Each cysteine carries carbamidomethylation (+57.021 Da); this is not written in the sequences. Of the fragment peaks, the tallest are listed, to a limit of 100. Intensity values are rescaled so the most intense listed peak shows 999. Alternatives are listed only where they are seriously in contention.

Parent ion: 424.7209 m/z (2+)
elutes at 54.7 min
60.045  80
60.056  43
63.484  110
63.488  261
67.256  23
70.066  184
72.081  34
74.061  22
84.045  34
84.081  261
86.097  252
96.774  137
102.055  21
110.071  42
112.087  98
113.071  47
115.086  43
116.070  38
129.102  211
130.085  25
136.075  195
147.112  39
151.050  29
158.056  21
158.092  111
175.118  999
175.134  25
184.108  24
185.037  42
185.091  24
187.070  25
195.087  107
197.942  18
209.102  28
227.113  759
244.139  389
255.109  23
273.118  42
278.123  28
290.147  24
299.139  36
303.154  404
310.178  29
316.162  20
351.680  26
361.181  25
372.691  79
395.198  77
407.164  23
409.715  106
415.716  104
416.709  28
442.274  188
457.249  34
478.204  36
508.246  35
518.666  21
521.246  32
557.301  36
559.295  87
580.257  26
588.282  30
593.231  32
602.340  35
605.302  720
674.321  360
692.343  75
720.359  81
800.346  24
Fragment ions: y1 = 175.12; b2-NH3 = 227.11; y5 = 605.30; y5^2 = 303.15; b2 = 244.14; b6 = 674.32; imm(P) = 70.07; y1-NH3 = 158.09; parent-H2O^2 = 415.72; imm(R-NH3) = 112.09; b5 = 559.30; a1 = 60.05; y6-NH3^2 = 372.69; y2-NH3 = 273.12; y4 = 508.25; int AD = 187.07; y3 = 361.18; y2 = 290.15; int PFA = 316.16
Interpretation: SRPFADR
Chance of being right: 98%
Elemental formula: C36H57N13O11; Matched intensity: 59%; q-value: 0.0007

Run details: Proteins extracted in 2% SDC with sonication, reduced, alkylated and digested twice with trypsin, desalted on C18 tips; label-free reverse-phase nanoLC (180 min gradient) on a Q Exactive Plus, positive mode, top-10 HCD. Recorded for this sample: organism: Synechococcus; treatment: cyanophage infection. Enzyme used for proteolysis: trypsin. Ions fragmented via HCD.